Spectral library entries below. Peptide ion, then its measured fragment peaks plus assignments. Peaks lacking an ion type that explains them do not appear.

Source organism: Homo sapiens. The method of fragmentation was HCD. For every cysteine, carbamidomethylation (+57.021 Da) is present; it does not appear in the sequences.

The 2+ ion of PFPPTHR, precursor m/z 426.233
110.072; 4 = imm H
120.082; 12 = imm F
175.120; 17 = y1
217.135; 67 = a2
245.130; 17 = b2
255.644; 13 = y4++
295.164; 2 = y5-H2O++
296.162; 2 = int PPT
304.171; 66 = y5++
312.179; 2 = y2
413.228; 6 = y3
433.220; 4 = int PPTH
492.272; 2 = y4-H2O
493.259; 3 = y4-NH3
510.281; 53 = y4
589.325; 2 = y5-H2O
590.311; 7 = y5-NH3
607.335; 100 = y5
754.403; 6 = y6
Confidence in the match: 0.99